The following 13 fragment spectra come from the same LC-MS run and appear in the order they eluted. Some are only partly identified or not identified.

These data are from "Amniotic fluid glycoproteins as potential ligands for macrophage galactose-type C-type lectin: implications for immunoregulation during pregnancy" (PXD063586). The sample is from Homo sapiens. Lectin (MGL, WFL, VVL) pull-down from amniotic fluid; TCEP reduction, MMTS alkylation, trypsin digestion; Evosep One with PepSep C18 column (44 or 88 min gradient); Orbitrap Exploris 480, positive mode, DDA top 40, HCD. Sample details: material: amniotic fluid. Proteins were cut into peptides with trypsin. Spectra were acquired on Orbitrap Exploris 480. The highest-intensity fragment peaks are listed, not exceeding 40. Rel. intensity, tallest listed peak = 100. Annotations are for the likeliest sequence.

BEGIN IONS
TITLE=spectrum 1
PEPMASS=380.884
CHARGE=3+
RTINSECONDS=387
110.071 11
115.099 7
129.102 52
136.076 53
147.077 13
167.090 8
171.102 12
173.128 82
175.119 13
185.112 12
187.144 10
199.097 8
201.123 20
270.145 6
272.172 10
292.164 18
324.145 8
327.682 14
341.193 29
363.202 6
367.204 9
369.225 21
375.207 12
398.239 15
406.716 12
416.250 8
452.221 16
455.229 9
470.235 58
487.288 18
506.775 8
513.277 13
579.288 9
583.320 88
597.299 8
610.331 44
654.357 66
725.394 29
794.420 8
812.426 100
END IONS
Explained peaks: 341.193 y2 +H[Carbamidomethyl]K | 171.102 y2(2+) | 470.235 y3 +E | 583.320 y4 +L | 292.164 y4(2+) | 654.357 y5 +A | 327.682 y5(2+) | 725.394 y6 +A | 363.202 y6(2+) | 812.426 y7 +S | 406.716 y7(2+) | 506.775 y9(2+) +SI | 416.250 b4 | 487.288 b5 +A | 129.102 y1-H2O | 452.221 y3-H2O | 794.420 y7-H2O | 398.239 b4-H2O | 375.207 prec-NH3(3+) | 173.128 internal SI-CO | 201.123 internal SI | 110.071 imm H
Peptide: KSISAALEH[Carbamidomethyl]K (prob. 65%); alternatively KSISAALEHK[Carbamidomethyl] (prob. 10%); alternatively none of these (prob. 25%)

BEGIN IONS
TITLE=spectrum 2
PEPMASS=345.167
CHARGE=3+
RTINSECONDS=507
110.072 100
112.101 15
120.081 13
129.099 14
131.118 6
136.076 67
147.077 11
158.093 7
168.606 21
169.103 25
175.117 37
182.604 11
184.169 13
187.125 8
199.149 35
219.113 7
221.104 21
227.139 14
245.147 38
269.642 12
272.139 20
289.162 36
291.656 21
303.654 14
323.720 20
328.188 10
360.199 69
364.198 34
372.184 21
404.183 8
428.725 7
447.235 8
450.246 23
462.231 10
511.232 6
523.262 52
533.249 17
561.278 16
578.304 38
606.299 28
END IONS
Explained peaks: 175.117 y1 +R | 289.162 y2 +N | 360.199 y3 +A | 523.262 y4 +Y | 404.183 y6(2+) +HM[Oxidation] | 227.139 b2 +[Delta:H(2)C(2)]-SL | 364.198 b3 +H | 182.604 b3(2+) | 511.232 b4 +M[Oxidation] | 158.093 y1-NH3 | 272.139 y2-NH3 | 606.299 y5-CH4SO | 372.184 y6-CH4SO(2+) | 447.235 b4-CH4SO | 110.072 imm H | 136.076 imm Y
Peptide: [Delta:H(2)C(2)]-SLHM[Oxidation]YANR (prob. 85%); alternatively none of these (prob. 15%)

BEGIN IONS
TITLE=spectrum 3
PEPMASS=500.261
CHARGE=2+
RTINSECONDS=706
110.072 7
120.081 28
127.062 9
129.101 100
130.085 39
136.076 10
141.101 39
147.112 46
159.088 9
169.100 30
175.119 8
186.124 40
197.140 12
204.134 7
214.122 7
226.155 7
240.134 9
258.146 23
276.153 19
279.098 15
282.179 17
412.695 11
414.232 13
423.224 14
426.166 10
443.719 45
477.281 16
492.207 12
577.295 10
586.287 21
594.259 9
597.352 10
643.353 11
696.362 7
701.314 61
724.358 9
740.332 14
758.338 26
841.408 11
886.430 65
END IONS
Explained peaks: 147.112 y1 +K | 276.153 y2 +E | 423.224 y3 +F | 586.287 y4 +Y | 701.314 y5 +D | 886.430 y6 +K[Carbamidomethyl] | 443.719 y6(2+) | 414.232 b3 +IK[Carbamidomethyl]D | 577.295 b4 +Y | 724.358 b5 +F | 129.101 y1-H2O | 130.085 y1-NH3 | 258.146 y2-H2O | 282.179 b2-NH3 | 279.098 internal DY | 426.166 internal DYF | 120.081 imm F | 136.076 imm Y
Peptide: IK[Carbamidomethyl]DYFEK (prob. 75%); alternatively none of these (prob. 25%)

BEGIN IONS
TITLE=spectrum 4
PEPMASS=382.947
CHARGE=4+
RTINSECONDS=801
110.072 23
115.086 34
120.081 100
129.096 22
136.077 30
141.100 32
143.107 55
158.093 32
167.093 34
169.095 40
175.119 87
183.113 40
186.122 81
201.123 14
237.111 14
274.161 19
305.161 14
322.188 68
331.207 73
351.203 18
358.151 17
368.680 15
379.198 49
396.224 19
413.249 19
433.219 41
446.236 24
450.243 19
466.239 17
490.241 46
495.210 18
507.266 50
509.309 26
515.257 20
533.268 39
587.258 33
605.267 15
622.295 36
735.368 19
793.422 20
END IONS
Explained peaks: 175.119 y1 +R | 331.207 y3 +GV | 446.236 y4 +D | 533.268 y5 +S | 793.422 y7 +FI | 368.680 b6(2+) | 158.093 y1-NH3 | 515.257 y5-H2O | 110.072 imm H | 120.081 imm F | 136.077 imm Y
Peptide: [Carbamidomethyl]-AAVYHHFISDGVR (prob. 20%); alternatively AAVYHH[Carbamidomethyl]FISDGVR (prob. 10%); alternatively AAVYH[Carbamidomethyl]HFISDGVR (prob. 10%); alternatively none of these (prob. 60%)

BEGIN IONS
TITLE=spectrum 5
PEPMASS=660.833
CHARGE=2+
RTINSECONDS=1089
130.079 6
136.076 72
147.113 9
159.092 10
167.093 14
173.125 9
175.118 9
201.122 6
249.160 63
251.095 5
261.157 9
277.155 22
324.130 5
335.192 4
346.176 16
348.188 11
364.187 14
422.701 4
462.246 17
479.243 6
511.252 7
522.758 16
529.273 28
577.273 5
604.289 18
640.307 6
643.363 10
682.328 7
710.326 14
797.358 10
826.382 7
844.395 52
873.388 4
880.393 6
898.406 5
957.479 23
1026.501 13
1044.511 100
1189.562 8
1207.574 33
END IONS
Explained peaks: 147.113 y1 +K | 335.192 y3 +ST | 529.273 y4 +H[Carbamidomethyl] | 844.395 y6 +WE | 422.701 y6(2+) | 957.479 y7 +L | 479.243 y7(2+) | 1044.511 y8 +S | 522.758 y8(2+) | 1207.574 y9 +Y | 604.289 y9(2+) | 277.155 b2 +IY | 364.187 b3 +S | 640.307 y5-H2O | 826.382 y6-H2O | 1026.501 y8-H2O | 1189.562 y9-H2O | 346.176 b3-H2O | 249.160 a2 | 201.122 internal SL | 324.130 internal EH[Carbamidomethyl] | 136.076 imm Y | 159.092 imm W
Peptide: IYSLWEH[Carbamidomethyl]STK (prob. 75%); alternatively none of these (prob. 25%)

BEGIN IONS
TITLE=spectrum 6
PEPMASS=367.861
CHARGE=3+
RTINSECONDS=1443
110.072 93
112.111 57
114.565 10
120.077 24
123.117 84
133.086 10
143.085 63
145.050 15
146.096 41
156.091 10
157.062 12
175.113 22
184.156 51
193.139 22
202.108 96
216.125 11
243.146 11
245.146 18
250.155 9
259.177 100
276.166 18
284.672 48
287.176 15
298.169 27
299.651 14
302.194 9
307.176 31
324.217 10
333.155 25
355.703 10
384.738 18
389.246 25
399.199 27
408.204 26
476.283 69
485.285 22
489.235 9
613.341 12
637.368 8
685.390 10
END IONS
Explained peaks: 276.166 y2 +TR | 389.246 y3 +I | 476.283 y4 +S | 613.341 y5 +H | 307.176 y5(2+) | 408.204 y7(2+) +SD | 287.176 b2 +[Delta:H(2)C(2)]-FI | 489.235 b4 +SD | 298.169 y5-H2O(2+) | 399.199 y7-H2O(2+) | 146.096 a1 | 259.177 a2 | 110.072 imm H
Peptide: [Delta:H(2)C(2)]-FISDHSITR (prob. 75%); alternatively none of these (prob. 25%)

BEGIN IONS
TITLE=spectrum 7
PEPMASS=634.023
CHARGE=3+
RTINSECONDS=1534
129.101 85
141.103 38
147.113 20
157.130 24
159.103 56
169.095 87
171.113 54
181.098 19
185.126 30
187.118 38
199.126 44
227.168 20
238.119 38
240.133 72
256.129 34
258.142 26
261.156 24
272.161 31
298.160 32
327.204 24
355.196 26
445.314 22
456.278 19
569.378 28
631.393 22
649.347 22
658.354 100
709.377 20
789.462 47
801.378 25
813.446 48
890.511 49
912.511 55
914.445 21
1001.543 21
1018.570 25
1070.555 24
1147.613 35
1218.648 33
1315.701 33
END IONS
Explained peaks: 147.113 y1 +K | 445.314 y3 +K[Carbamidomethyl]L | 631.393 y4 +W | 789.462 y6 +GT | 890.511 y7 +T | 1018.570 y8 +Q | 1147.613 y9 +E | 1218.648 y10 +A | 1315.701 y11 +P | 658.354 y11(2+) | 258.142 b3 +VSA | 129.101 y1-H2O | 1001.543 y8-NH3 | 649.347 y11-H2O(2+) | 813.446 y14-NH3(2+) | 169.095 b2-H2O | 240.133 b3-H2O | 272.161 internal SAL
Peptide: VSALLTPAEQTGTWK[Carbamidomethyl]LK (prob. 75%); alternatively none of these (prob. 25%)

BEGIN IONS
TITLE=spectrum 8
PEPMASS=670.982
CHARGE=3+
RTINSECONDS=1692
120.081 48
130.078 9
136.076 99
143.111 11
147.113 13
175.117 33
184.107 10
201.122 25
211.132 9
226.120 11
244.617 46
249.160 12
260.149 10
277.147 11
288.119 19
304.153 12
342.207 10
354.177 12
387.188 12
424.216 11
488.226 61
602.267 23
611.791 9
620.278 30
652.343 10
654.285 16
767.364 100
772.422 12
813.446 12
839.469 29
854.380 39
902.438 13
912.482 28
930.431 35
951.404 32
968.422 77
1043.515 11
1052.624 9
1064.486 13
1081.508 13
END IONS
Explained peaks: 175.117 y1 +R | 620.278 y4 +NW[Oxidation]E | 854.380 y6 +SF | 968.422 y7 +N | 1081.508 y8 +L | 652.343 b6 | 767.364 b7 +D | 930.431 b8 +Y | 1043.515 b9 +L | 488.226 y3-H2O | 244.617 y3-H2O(2+) | 602.267 y4-H2O | 951.404 y7-NH3 | 1064.486 y8-NH3 | 902.438 a8 | 226.120 internal PQ | 354.177 internal PQQ | 654.285 internal PQQAND | 120.081 imm F | 136.076 imm Y
Peptide: LPQQANDYLNSFNW[Oxidation]ER (prob. 40%); alternatively none of these (prob. 60%)

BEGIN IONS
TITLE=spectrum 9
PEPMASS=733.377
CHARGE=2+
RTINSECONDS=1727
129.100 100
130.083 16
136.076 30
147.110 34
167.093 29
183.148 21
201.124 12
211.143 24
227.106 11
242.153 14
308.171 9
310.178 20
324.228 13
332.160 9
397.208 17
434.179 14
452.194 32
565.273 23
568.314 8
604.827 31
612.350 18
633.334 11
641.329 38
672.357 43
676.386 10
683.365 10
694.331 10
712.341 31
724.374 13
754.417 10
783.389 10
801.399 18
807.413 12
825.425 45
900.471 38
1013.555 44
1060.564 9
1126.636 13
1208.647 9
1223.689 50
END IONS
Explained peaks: 310.178 y2 +YK | 397.208 y3 +S | 641.329 y5 +PF | 754.417 y6 +L | 1208.647 y9 +H[Carbamidomethyl]LF | 604.827 y9(2+) | 565.273 b4 | 712.341 b5 +F | 825.425 b6 +L | 434.179 b3-H2O | 694.331 b5-H2O | 807.413 b6-H2O | 724.374 prec-H2O(2+) | 332.160 internal PFS | 136.076 imm Y
Peptide: EQH[Carbamidomethyl]LFLPFSYK (prob. 75%); alternatively none of these (prob. 25%)

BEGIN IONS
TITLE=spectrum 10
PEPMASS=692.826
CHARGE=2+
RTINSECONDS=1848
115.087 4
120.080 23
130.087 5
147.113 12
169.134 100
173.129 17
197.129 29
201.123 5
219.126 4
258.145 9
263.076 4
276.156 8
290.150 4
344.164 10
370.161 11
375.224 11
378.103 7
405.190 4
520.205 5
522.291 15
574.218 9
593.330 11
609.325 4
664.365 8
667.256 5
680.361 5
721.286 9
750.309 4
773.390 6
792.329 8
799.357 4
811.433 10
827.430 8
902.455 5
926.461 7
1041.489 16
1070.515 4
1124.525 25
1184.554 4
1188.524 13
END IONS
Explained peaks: 147.113 y1 +K | 276.156 y2 +E | 375.224 y3 +V | 522.291 y4 +F | 593.330 y5 +A | 664.365 y6 +A | 811.433 y7 +F | 926.461 y8 +D | 1041.489 y9 +D | 1188.524 y10 +M[Oxidation] | 197.129 b2 +[Delta:H(2)C(2)]-AV | 344.164 b3 +M[Oxidation] | 574.218 b5 +DD | 721.286 b6 +F | 792.329 b7 +A | 130.087 y1-NH3 | 258.145 y2-H2O | 1124.525 y10-CH4SO | 799.357 b8-CH4SO | 169.134 a2 | 290.150 internal FAA | 120.080 imm F
Peptide: [Delta:H(2)C(2)]-AVM[Oxidation]DDFAAFVEK (prob. 85%); alternatively none of these (prob. 15%)

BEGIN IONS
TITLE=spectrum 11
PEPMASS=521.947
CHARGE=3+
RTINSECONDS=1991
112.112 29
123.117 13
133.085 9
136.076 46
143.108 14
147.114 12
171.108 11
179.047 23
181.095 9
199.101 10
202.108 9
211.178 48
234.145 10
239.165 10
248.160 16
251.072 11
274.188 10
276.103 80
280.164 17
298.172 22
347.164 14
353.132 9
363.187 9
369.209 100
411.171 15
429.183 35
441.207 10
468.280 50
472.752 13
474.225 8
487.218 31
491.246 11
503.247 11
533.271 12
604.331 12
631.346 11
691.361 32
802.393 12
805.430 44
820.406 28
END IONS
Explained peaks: 147.114 y1 +K | 248.160 y2 +T | 363.187 y3 +D | 491.246 y4 +Q | 604.331 y5 +L | 691.361 y6 +S | 820.406 y7 +E | 298.172 b3 +[Delta:H(2)C(2)]-ATV | 369.209 b4 +A | 468.280 b5 +V | 631.346 b6 +Y | 474.225 y4-NH3 | 802.393 y7-H2O | 181.095 b2-H2O | 280.164 b3-H2O | 136.076 imm Y
Peptide: [Delta:H(2)C(2)]-ATVAVYLESLQDTK (prob. 90%)

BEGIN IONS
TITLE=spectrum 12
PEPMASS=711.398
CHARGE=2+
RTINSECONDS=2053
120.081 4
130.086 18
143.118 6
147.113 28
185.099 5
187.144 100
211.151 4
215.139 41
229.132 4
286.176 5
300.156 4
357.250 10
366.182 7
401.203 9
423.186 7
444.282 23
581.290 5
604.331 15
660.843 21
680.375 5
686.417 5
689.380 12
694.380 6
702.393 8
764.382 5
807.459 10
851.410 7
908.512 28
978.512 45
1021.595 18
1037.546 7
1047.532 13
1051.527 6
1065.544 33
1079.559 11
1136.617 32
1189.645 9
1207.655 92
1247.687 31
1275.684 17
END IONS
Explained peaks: 147.113 y1 +K | 357.250 y3 +PI | 444.282 y4 +S | 581.290 y5 +D[Cation:Na] | 694.380 y6 +L | 807.459 y7 +L | 908.512 y8 +T | 1021.595 y9 +L | 1136.617 y10 +D | 1207.655 y11 +A | 604.331 y11(2+) | 215.139 b2 +TL | 286.176 b3 +A | 401.203 b4 +D | 978.512 b9 | 1065.544 b10 +S | 1275.684 b12 +PI | 130.086 y1-NH3 | 1189.645 y11-H2O | 1047.532 b10-H2O | 187.144 a2 | 1037.546 a10 | 1247.687 a12 | 702.393 prec-H2O(2+) | 300.156 internal LAD
Peptide: TLADLTLLDSPIK + a sodium ion in place of a proton (+21.982 Da) (site open) (prob. 90%)

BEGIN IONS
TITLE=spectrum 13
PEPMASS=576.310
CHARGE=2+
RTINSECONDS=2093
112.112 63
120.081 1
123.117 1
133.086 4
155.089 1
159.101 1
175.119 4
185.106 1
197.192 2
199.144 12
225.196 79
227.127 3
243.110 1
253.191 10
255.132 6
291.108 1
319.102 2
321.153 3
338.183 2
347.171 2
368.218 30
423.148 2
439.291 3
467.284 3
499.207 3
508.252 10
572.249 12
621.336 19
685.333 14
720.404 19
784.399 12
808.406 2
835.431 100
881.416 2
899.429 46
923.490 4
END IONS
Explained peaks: 175.119 y1 +R | 338.183 y2 +Y | 572.249 y4 +SM[Oxidation] | 685.333 y5 +I | 784.399 y6 +V | 899.429 y7 +D | 253.191 b2 +[Delta:H(2)C(2)]-LI | 368.218 b3 +D | 467.284 b4 +V | 321.153 y2-NH3 | 508.252 y4-CH4SO | 621.336 y5-CH4SO | 720.404 y6-CH4SO | 835.431 y7-CH4SO | 881.416 y7-H2O | 112.112 a1 | 225.196 a2 | 439.291 a4
Peptide: [Delta:H(2)C(2)]-LIDVISM[Oxidation]YR (prob. 85%); alternatively none of these (prob. 15%)